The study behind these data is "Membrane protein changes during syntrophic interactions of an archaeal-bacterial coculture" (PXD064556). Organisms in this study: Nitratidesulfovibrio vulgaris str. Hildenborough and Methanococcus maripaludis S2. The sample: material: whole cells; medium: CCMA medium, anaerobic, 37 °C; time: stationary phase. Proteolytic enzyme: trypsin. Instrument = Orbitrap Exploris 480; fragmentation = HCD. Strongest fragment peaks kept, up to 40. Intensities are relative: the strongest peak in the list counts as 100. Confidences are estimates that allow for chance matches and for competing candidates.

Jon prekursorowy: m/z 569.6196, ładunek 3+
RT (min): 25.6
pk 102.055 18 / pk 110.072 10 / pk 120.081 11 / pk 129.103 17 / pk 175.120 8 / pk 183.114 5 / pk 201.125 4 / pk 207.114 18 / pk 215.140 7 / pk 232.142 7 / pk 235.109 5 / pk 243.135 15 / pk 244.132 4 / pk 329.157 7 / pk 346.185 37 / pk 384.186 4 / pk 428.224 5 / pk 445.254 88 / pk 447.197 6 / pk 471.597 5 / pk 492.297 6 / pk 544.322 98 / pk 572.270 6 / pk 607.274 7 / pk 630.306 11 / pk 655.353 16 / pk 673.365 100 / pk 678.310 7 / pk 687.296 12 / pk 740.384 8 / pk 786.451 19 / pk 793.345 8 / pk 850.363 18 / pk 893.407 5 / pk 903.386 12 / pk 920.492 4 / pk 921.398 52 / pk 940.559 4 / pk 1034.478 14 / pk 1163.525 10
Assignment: SFDKEADGALEVVNGR
Estimated probability: 0.99
Mods: none; Monoisotopic mass: 1705.8271 Da; Intensity explained: 85%; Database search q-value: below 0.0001; Observed mass: 1705.837 Da
Fragment ions: 102.055 (immonium E), 120.081 (immonium F), 175.120 (y1), 207.114 (a2), 215.140 (int(LE-CO)), 232.142 (y2), 235.109 (b2), 243.135 (int(LE)), 244.132 (int(DK)), 329.157 (y3-NH3), 346.185 (y3), 428.224 (y4-NH3), 445.254 (y4), 544.322 (y5), 607.274 (b5), 655.353 (y6-H2O), 673.365 (y6), 678.310 (b6), 786.451 (y7), 793.345 (b7), 850.363 (b8), 893.407 (a9), 903.386 (b9-H2O), 921.398 (b9), 1034.478 (b10), 1163.525 (b11)